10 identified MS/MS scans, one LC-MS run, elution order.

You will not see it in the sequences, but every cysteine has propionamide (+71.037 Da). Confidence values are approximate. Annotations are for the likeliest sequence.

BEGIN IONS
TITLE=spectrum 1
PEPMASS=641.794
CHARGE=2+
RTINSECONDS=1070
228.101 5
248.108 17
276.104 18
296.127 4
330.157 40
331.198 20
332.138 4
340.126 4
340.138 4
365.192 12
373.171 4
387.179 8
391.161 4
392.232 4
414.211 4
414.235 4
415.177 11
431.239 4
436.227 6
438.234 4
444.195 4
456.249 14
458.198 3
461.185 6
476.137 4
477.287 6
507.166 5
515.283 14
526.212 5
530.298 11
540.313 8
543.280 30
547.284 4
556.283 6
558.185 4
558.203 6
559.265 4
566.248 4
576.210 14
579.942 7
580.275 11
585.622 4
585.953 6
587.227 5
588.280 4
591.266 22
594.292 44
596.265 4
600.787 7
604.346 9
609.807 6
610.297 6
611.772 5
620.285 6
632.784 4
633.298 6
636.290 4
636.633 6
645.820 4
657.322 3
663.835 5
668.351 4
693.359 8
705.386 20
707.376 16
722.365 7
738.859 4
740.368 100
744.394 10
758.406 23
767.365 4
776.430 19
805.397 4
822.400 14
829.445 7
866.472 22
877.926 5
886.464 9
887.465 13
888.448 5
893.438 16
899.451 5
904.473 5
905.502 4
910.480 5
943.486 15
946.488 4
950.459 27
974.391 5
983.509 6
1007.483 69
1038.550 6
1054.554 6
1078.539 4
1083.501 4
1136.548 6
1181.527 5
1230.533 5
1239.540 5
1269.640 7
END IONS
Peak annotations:
604.35,y(5)
705.39,y(6) +T
776.43,y(7) +A
904.47,y(8) +Q
1078.54,y(9) +C
507.17,b(4)
758.41,y(7)-H2O
886.46,y(8)-H2O
887.47,y(8)-NH3
559.27,y(10)-H2O^2
632.78,p-H2O^2
Interpretation: M[Oxidation]GCQATQLTSR [90%]
Elemental formula: C49H87N17O19S2 | Matched intensity: 11% | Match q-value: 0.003 | Order taken from the database: M1-G2, Q7-R11

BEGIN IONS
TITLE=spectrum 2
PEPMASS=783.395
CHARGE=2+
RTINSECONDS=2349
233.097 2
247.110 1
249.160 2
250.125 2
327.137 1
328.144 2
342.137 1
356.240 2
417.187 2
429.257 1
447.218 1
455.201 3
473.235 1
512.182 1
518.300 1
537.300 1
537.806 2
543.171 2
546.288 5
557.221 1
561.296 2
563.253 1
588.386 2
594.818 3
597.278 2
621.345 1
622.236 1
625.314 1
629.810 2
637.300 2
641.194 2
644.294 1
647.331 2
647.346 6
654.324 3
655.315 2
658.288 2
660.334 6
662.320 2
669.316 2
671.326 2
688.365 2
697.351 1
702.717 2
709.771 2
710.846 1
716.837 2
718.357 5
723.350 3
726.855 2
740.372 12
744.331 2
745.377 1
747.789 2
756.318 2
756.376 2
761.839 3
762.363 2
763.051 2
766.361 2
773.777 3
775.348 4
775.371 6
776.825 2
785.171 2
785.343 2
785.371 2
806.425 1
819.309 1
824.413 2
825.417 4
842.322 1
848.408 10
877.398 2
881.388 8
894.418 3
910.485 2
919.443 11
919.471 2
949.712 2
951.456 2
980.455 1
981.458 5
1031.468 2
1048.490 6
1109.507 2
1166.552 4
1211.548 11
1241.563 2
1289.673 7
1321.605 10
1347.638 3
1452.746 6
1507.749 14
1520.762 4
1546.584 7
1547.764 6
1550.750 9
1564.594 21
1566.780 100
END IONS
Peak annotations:
447.22,y(4)
546.29,y(5) +V
660.33,y(6) +N
848.41,y(8) +ST
919.44,y(9) +A
1048.49,y(10) +E
1211.55,y(11) +Y
726.86,y(13)^2 +LQ
518.30,b(4)
647.35,b(5) +E
1031.47,y(10)-NH3
597.28,y(11)-H2O^2
1321.61,y(12)-H2O
Interpretation: LLQYEASTNVADNK [99%]
Elemental formula: C67H108N18O25 | Matched intensity: 17% | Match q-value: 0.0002 | Order taken from the database: L2-Q3, S7-T8, A11-K14

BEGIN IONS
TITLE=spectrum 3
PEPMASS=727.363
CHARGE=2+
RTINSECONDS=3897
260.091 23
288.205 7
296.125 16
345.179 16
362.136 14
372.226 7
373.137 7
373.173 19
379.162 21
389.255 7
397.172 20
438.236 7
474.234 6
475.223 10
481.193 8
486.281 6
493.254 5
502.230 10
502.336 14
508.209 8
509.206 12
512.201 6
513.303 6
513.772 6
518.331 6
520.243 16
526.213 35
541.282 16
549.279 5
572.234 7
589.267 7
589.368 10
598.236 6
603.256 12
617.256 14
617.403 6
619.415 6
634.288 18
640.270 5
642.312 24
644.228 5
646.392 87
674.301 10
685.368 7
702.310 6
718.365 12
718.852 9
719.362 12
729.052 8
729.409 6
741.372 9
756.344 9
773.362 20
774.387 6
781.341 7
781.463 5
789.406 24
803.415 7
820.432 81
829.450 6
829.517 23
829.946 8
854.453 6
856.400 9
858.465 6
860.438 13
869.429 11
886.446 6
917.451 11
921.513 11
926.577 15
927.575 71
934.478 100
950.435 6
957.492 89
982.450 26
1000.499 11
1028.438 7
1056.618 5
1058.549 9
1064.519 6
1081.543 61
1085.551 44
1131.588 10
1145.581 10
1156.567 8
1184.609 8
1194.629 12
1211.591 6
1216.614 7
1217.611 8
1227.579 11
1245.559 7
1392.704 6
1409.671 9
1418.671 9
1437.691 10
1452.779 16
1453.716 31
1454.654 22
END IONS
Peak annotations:
288.21,y(2) +IR
389.26,y(3) +T
502.34,y(4) +L
589.37,y(5) +S
646.39,y(6) +G
820.43,y(7) +C
934.48,y(8) +N
1081.54,y(9) +F
541.28,y(9)^2
1194.63,y(10) +L
260.09,b(3) +SGD
373.17,b(4) +L
520.24,b(5) +F
634.29,b(6) +N
372.23,y(3)-NH3
803.42,y(7)-NH3
917.45,y(8)-NH3
1064.52,y(9)-NH3
502.23,b(5)-H2O
617.26,b(6)-NH3
345.18,a(4)
718.37,p-H2O^2
718.85,p-NH3^2
1453.72,p
Interpretation: SGDLFNCGSLTIR [99%]
Elemental formula: C61H100N18O21S | Matched intensity: 39% | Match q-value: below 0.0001 | Order taken from the database: S1-D3, I12-R13

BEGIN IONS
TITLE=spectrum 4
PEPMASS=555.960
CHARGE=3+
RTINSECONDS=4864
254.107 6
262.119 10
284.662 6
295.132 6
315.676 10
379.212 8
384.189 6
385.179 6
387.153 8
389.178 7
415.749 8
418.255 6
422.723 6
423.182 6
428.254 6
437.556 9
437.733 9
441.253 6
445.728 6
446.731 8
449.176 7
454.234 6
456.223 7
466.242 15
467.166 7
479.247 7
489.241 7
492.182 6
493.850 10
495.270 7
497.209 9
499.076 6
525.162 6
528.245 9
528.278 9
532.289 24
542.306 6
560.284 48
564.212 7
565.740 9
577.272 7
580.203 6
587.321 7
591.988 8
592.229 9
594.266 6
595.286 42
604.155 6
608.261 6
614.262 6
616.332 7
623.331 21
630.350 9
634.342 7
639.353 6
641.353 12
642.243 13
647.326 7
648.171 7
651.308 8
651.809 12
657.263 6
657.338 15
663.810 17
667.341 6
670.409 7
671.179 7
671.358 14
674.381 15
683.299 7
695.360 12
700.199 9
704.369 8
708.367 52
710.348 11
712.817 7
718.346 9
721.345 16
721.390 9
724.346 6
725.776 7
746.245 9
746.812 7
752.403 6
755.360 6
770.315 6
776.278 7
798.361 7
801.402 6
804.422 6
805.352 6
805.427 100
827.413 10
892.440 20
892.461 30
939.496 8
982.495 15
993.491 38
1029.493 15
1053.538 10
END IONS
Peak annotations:
466.24,y(3) +YQR
595.29,y(4) +E
708.37,y(5) +I
805.43,y(6) +P
892.46,y(7) +S
446.73,y(7)^2
993.49,y(8) +T
262.12,b(2) +NF
489.24,b(4) +LN
560.28,b(5) +A
577.27,y(4)-H2O
532.29,a(5)
Interpretation: NFLNALTSPIEYQR [99%]
Elemental formula: C75H116N20O23 | Matched intensity: 34% | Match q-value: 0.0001 | Order taken from the database: N1-F2, L3-N4, Y12-R14

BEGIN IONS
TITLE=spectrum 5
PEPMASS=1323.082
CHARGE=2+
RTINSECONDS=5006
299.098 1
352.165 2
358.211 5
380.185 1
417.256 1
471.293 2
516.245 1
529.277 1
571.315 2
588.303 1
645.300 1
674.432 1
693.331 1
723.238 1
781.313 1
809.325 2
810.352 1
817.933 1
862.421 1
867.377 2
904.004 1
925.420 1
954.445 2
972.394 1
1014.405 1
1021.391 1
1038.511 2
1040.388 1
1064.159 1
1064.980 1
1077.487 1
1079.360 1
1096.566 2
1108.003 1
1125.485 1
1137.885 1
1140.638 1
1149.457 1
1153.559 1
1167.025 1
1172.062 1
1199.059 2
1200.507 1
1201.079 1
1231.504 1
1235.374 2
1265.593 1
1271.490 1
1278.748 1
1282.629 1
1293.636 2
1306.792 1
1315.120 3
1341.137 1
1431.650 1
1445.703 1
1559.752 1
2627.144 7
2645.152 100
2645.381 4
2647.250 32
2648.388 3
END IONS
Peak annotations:
358.21,y(4)
471.29,y(5) +L
1096.57,y(12)
1282.63,y(14) +AD
1445.70,y(15) +Y
1265.59,y(25)^2
809.33,b(8)
972.39,b(9) +Y
1200.51,b(11) +DL
Interpretation: DSYSGDALYDLYADPDGSPATLPGGK [90%]
Elemental formula: C116H169N27O44 | Matched intensity: 7% | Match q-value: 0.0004 | Order taken from the database: S2-L8, D10-L11, A13-D14, P15-T21, P23-K26

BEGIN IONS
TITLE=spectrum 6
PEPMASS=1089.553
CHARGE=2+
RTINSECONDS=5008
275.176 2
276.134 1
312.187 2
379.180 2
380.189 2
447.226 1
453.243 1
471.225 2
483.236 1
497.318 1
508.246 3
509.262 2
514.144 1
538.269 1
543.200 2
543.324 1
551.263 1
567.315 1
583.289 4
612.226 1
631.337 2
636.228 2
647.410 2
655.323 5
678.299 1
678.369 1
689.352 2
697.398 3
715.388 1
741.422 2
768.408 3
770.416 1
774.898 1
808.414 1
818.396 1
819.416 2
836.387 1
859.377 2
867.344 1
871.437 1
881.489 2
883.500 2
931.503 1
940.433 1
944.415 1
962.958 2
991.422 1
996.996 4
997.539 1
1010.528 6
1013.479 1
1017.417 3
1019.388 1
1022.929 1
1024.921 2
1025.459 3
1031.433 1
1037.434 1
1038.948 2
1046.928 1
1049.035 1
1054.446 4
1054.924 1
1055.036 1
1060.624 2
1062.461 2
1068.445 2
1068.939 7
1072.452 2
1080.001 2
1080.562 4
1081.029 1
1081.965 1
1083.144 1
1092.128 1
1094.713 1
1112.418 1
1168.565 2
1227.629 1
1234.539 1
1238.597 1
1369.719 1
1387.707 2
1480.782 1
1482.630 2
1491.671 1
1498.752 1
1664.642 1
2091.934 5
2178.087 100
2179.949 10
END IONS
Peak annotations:
1168.57,y(9)
380.19,b(3) +[Acetyl]-SLH
508.25,b(4) +Q
655.32,b(5) +F
768.41,b(6) +L
881.49,b(7) +L
1010.53,b(8) +E
940.43,y(7)-H2O
808.41,b(13)-NH3^2
1080.56,p-H2O^2
1081.03,p-NH3^2
2178.09,p
Interpretation: [Acetyl]-SLHQFLLEPITCHAWNR [90%]
Elemental formula: C99H148N28O26S | Matched intensity: 48% | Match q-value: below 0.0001 | Order taken from the database: S1-H3, P9-R17

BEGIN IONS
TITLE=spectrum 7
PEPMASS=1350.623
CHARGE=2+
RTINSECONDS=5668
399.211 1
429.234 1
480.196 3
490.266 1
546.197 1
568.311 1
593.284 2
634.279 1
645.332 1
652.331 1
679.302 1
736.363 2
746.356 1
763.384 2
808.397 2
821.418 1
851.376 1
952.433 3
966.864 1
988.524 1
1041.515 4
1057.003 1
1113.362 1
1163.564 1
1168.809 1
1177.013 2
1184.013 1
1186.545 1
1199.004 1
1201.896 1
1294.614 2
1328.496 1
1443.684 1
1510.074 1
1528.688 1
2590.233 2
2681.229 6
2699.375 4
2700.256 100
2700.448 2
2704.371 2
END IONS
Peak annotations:
736.36,y(6)
851.38,y(7) +D
952.43,y(8) +T
480.20,b(4)
593.28,b(5) +I
763.38,b(7) +GL
746.36,b(7)-NH3
Interpretation: NFAM[Oxidation]IGLGCGEGGEIIVTDMDTIEK [90%]
Elemental formula: C114H186N28O41S3 | Matched intensity: 9% | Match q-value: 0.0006 | Order taken from the database: N1-M4, G6-L7, G8-V17, M20-K25

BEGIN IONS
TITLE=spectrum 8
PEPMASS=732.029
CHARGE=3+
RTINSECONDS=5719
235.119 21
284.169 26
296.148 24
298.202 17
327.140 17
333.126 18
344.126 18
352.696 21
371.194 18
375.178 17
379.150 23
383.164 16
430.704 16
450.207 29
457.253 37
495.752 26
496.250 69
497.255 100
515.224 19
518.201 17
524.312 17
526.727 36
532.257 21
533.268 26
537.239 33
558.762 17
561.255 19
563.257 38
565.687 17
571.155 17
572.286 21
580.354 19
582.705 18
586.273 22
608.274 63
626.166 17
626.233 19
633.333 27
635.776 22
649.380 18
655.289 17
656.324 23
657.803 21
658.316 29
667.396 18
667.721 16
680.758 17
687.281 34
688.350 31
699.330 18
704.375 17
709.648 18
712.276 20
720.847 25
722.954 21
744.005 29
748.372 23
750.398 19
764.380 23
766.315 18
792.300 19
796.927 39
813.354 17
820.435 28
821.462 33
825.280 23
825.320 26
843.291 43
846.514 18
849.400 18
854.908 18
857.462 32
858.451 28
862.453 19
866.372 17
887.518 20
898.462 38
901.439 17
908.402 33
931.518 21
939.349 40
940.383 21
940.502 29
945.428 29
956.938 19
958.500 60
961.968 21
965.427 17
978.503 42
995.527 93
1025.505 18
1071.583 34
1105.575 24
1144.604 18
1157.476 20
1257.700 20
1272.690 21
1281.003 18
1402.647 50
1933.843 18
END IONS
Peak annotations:
496.25,y(4)
857.46,y(7) +TFI
958.50,y(8) +T
1071.58,y(9) +L
379.15,b(3) +FGC
825.32,b(7)
940.50,y(8)-H2O
561.26,b(5)-H2O
Interpretation: FGCTVDMNIALTTFIPHDK [90%]
Elemental formula: C98H152N24O29S2 | Matched intensity: 11% | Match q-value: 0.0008 | Order taken from the database: F1-C3, T4-M7, N8-A10, T13-I15, P16-K19

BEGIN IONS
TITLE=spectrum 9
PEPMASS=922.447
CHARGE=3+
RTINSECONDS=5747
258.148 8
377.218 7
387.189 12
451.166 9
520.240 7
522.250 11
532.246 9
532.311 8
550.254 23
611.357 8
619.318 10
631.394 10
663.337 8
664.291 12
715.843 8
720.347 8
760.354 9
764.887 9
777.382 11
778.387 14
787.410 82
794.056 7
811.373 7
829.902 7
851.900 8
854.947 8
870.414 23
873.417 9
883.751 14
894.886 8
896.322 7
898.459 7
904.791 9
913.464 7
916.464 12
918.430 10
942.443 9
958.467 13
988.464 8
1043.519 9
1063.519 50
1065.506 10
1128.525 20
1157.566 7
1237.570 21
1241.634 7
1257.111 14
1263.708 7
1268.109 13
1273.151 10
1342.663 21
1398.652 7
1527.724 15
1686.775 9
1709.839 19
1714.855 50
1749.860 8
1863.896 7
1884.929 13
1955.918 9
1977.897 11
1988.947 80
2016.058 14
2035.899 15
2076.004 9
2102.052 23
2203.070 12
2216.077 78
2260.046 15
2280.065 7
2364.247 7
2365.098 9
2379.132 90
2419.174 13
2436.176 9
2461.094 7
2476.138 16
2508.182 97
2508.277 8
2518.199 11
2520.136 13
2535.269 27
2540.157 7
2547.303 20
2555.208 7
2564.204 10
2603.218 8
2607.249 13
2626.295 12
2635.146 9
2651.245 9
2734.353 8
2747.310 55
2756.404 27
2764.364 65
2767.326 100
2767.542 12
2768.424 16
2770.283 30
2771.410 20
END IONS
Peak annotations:
532.31,y(5)
611.36,y(12)^2
1988.95,y(18)
2102.05,y(19) +I
2216.08,y(20) +N
2379.13,y(21) +Y
2508.18,y(22) +E
2607.25,y(23) +V
258.15,b(3) +SAV
387.19,b(4) +E
550.25,b(5) +Y
664.29,b(6) +N
777.38,b(7) +I
2035.90,b(18)
532.25,b(5)-H2O
760.35,b(7)-NH3
520.24,int(EYNI)
Interpretation: SAVEYNIFEGMECHGSPLVVISQGK [90%]
Elemental formula: C121H189N31O39S2 | Matched intensity: 28% | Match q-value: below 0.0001 | Order taken from the database: S1-A2, F8-C13, H14-L18, I21-K25

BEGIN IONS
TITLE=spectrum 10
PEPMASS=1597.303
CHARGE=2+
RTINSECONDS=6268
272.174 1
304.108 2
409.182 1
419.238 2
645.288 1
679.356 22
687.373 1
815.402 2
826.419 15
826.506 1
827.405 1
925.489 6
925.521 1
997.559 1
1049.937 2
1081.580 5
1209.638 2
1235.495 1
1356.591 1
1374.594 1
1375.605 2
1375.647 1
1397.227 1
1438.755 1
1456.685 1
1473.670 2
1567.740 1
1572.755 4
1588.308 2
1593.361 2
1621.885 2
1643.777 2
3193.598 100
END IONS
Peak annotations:
272.17,y(2) +PR
419.24,y(3) +F
679.36,y(5) +PY
826.42,y(6) +F
925.49,y(7) +V
1081.58,y(9) +GV
1209.64,y(10) +Q
1621.89,y(14)
645.29,b(5)
815.40,b(7) +GL
1374.59,b(12)
1473.67,b(13) +V
1572.76,b(14) +V
1643.78,b(15) +A
1356.59,b(12)-H2O
1588.31,p-H2O^2
3193.60,p
1375.61,b(12) isotope
Interpretation: CEVIEGLEDDTVVVALDLQGVVFPYFPR [90%]
Elemental formula: C146H225N33O45S | Matched intensity: 90% | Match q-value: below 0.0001 | Order taken from the database: C1-E5, G6-L7, E8-V12, L16-L18, G20-V21, P24-Y25, P27-R28

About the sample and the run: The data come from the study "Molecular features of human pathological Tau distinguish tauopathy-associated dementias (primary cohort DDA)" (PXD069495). The biological material was derived from Homo sapiens. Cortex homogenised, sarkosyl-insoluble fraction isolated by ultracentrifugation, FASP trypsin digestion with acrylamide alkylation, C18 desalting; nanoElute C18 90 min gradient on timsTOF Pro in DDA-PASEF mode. Conditions of this sample: material: cerebral cortex; clinical group: chronic traumatic encephalopathy; extract: sarkosyl-insoluble fraction. The sample was digested using trypsin. Run on timsTOF Pro.